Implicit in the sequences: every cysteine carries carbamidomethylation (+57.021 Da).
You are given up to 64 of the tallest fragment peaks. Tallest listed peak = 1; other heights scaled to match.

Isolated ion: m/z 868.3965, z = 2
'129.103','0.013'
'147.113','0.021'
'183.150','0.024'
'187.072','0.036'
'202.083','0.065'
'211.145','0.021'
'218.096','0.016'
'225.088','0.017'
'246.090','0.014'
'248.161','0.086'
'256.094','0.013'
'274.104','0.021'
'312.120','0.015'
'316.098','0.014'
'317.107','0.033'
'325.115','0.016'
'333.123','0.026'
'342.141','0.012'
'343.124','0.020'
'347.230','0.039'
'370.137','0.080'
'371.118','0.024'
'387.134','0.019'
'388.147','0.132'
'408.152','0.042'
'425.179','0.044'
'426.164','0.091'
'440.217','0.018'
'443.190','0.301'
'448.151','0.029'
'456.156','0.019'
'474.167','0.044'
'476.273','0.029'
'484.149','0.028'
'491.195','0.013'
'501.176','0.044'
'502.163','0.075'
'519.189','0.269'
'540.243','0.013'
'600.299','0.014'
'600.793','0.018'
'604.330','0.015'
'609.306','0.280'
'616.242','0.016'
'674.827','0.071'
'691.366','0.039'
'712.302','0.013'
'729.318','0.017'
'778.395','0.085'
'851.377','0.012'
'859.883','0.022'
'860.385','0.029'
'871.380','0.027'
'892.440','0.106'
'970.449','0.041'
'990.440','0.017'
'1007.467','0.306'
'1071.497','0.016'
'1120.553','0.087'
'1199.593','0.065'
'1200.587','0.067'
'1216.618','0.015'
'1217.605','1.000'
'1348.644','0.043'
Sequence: ADSNMPLN[Deamidated]NSSQEVTK (confidence 95%)
Molecular formula: C69H114N20O30S; Precursor error: +3.1 ppm; Intensity explained: 80%; Protein: Uncharacterized protein C3orf62 (C3orf62, Q6ZUJ4); Residues: 158-173; Organism: Homo sapiens; Residues the ladder does not order: A1-D2
Marked peaks:
1217.605	y11
1007.467	y9
609.306	y11^2+
519.189	b5
388.147	b4
892.440	y8
1120.553	y10
248.161	y2
778.395	y7
370.137	b4-18
502.163	b5-17
674.827	y12^2+
1200.587	y11-17
202.083	internal SN
1199.593	y11-18
501.176	b5-18
1348.644	y12
691.366	y6
347.230	y3
187.072	b2
860.385	precursor-17^2+ isotope
476.273	y4
448.151	internal DSNM
333.123	internal SNM
183.150	internal PL-28
371.118	b4-17
859.883	precursor-17^2+
147.113	y1
274.104	b3
211.145	internal PL
440.217	internal PLN[Deamidated]N
600.793	y11-17^2+
990.440	y9-17
218.096	internal NM-28
616.242	b6
604.330	y5
246.090	internal NM
600.299	y11-18^2+
129.103	y1-18
491.195	a5
712.302	b7-17
256.094	b3-18

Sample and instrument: In terms of species, the sample is from Homo sapiens. The enzyme used for digestion was trypsin. Ion dissociation was performed by HCD.